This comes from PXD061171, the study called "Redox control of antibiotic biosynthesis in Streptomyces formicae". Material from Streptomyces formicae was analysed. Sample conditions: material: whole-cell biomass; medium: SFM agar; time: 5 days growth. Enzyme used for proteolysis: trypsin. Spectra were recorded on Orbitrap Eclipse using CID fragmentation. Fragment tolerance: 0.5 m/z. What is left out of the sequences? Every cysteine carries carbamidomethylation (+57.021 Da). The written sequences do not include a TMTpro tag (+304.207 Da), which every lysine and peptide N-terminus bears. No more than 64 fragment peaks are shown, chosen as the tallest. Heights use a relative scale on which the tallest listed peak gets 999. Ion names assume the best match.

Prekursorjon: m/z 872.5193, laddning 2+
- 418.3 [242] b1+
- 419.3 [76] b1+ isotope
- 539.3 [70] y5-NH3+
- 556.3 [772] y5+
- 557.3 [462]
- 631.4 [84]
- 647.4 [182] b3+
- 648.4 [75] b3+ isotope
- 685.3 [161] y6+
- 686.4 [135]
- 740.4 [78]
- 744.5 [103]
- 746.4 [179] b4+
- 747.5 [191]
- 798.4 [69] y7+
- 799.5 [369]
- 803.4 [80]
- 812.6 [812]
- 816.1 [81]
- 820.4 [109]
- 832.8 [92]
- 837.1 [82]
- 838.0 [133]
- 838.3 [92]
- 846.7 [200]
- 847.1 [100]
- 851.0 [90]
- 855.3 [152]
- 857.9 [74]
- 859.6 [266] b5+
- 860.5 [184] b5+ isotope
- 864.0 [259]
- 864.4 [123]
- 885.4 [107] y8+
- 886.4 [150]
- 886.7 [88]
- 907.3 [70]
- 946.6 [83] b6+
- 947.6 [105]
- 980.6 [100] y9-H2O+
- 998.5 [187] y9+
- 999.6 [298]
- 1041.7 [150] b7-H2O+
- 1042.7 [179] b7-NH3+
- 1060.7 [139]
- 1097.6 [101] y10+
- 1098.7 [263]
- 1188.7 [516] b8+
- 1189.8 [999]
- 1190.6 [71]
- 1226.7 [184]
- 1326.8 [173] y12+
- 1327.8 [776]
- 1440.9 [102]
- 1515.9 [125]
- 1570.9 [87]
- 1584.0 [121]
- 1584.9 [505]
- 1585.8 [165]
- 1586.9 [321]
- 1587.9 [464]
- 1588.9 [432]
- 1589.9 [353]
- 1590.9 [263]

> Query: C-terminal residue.
Arginine, written R.

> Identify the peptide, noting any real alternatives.
LTQVLSLEPGVQR (almost certain)